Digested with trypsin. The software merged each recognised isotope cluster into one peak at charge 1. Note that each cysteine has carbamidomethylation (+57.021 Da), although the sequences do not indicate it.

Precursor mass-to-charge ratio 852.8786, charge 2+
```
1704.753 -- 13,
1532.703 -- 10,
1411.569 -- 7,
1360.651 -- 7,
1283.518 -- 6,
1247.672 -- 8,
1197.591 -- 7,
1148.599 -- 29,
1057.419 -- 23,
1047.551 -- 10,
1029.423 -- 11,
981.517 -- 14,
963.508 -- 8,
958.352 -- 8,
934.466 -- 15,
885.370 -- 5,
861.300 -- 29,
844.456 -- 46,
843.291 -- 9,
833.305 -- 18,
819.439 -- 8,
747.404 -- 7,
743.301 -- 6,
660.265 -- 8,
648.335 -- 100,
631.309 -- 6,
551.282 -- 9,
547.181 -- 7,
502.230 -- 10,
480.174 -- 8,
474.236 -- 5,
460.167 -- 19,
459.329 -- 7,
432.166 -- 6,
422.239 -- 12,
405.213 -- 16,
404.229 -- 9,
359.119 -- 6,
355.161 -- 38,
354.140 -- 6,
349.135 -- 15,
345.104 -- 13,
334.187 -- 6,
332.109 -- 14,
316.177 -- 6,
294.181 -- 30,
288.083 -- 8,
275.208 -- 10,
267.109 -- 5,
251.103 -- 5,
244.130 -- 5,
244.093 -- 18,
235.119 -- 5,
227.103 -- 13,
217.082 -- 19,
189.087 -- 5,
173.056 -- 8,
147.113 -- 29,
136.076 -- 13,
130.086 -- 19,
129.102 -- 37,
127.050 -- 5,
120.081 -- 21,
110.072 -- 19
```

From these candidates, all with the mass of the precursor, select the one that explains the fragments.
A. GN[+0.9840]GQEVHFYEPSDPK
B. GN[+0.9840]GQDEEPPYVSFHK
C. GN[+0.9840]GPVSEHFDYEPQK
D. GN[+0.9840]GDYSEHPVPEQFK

Result: D, GN[+0.9840]GDYSEHPVPEQFK. The b and y ions that match come to 3 for A, 3 for B, 3 for C and 18 for D.

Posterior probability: 95%
Peak labels:
110.072 → imm(H)
120.081 → imm(F)
129.102 → y1-H2O
130.086 → y1-NH3
136.076 → imm(Y)
147.113 → y1
173.056 → b2
189.087 → internal SE-CO
217.082 → internal SE
227.103 → internal PE
235.119 → internal HP
251.103 → internal YS
267.109 → internal EH
288.083 → internal N[+0.9840]GD
294.181 → y2
334.187 → internal HPV
345.104 → b4
354.140 → internal SEH
355.161 → internal PEQ
404.229 → y3-H2O
405.213 → y3-NH3
422.239 → y3
502.230 → internal PEQF
551.282 → y4
631.309 → y5-NH3
648.335 → y5
747.404 → y6
833.305 → a8
843.291 → b8-H2O
844.456 → y7
861.300 → b8
958.352 → b9
963.508 → y8-H2O
981.517 → y8
1029.423 → a10
1057.419 → b10
1197.591 → y10
1283.518 → b12
1360.651 → y11
1411.569 → b13
1532.703 → y13
1704.753 → precursor